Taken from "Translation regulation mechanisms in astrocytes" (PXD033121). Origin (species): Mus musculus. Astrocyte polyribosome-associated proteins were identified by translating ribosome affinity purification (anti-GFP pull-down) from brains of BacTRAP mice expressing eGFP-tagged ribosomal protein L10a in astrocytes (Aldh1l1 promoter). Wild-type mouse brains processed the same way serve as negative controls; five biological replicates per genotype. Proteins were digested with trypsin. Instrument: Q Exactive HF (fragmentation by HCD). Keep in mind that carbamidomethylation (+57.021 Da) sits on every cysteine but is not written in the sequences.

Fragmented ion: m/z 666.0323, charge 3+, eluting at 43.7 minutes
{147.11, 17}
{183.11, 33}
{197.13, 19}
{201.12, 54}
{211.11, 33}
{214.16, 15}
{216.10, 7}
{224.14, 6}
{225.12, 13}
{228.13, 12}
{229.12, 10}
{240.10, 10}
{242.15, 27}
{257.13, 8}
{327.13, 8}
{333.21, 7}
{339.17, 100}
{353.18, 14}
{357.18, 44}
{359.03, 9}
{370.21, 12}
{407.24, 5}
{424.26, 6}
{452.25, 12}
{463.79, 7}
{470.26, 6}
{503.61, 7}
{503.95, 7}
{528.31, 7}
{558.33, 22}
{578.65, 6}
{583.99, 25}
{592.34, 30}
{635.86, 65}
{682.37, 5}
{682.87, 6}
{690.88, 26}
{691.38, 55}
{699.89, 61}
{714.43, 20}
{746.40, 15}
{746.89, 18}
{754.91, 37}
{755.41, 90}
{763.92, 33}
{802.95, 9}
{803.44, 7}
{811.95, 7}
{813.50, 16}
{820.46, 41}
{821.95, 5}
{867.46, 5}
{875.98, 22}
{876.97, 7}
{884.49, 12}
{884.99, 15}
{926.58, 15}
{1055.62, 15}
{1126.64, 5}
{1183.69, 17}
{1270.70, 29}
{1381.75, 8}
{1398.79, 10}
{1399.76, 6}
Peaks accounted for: 147.11 y1 +K, 333.21 y3 +SV, 558.33 y6 +PGA, 714.43 y7 +R, 813.50 y8 +V, 926.58 y9 +L, 463.79 y9^2+, 1055.62 y10 +E, 528.31 y10^2+, 1183.69 y12 +GA, 592.34 y12^2+, 1270.70 y13 +S, 635.86 y13^2+, 1398.79 y14 +Q, 699.89 y14^2+, 763.92 y15^2+ +Q, 820.46 y16^2+ +L, 884.49 y17^2+ +Q, 229.12 b2 +Q(+0.98)V, 357.18 b3 +Q, 470.26 b4 +L, 1381.75 y14-NH3, 690.88 y14-H2O^2+, 691.38 y14-NH3^2+, 754.91 y15-H2O^2+, 755.41 y15-NH3^2+, 811.95 y16-NH3^2+, 875.98 y17-NH3^2+, 211.11 b2-H2O, 339.17 b3-H2O, 452.25 b4-H2O, 201.12 a2, 214.16 int. QL-CO, 216.10 int. QS, 228.13 int. VQ, 242.15 int. QL, 257.13 int. QQ, 370.21 int. QLQ, 884.99 y17^2+ isotope
Assignment: Q(+0.98)VQLQQSGAELVRPGASVK
Assignment confidence: 0.98
Mods: deamidation on Q1
Chemical formula: C85H146N26O29
Bond coverage: 13 of 18
Precursor neutral mass: 1995.075 Da
Stretches of unproven order: Q1-V2, G8-A9, P14-A16, S17-V18